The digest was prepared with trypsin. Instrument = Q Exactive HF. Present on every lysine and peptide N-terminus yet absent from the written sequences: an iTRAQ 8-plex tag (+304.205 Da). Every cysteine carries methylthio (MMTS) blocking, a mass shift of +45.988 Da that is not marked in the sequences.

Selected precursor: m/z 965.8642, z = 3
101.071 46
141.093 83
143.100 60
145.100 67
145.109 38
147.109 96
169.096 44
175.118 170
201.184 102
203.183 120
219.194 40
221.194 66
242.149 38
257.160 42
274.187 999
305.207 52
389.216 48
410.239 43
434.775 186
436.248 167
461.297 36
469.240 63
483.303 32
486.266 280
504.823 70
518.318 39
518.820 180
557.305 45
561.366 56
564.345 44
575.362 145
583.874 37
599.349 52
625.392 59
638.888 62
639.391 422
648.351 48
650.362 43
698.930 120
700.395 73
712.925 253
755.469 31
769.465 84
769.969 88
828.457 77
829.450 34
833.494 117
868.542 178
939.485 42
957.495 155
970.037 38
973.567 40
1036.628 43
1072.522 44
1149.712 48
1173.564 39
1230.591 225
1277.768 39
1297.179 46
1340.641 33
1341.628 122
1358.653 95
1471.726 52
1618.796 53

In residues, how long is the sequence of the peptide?
It contains 20 residues.

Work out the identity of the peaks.
175.118 y1+ +R, 274.187 y2+ +V, 389.216 y3+ +D, 486.266 y4+ +P, 599.349 y5+ +I, 700.395 y6+ +T, 828.457 y7+ +Q, 957.495 y8+ +E, 1072.522 y9+ +D, 1173.564 y10+ +T, 1230.591 y11+ +G, 1358.653 y12+ +Q, 1471.726 y13+ +I, 1618.796 y14+ +F, 436.248 b1+ +M, 868.542 b2+ +K, 434.775 b2++, 483.303 b3++ +P, 1036.628 b4+ +A, 518.820 b4++, 1149.712 b5+ +I, 575.362 b5++, 1277.768 b6+ +Q, 639.391 b6++, 712.925 b7++ +F, 769.465 b8++ +I, 833.494 b9++ +Q, 970.037 b12++ +GTD, 257.160 y2-NH3+, 469.240 y4-NH3+, 939.485 y8-H2O+, 1340.641 y12-H2O+, 1341.628 y12-NH3+, 169.096 internal PA, 242.149 internal IQ, 410.239 internal PAIQ, 557.305 internal PAIQF, 101.071 Imm-Q, 305.207 whole tag, 769.969 b8++ iso1

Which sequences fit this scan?
1) MKPAIQFIQGTDEQTIPDVR - confident, 99%

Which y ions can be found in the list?
y1, y2, y3, y4, y5, y6, y7, y8, y9, y10, y11, y12, y13 and y14.

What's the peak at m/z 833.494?
mz=833.494; ion=b9++; description=the first 9 residues (MKPAIQFIQ), charge 2+

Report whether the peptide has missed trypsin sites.
It has none.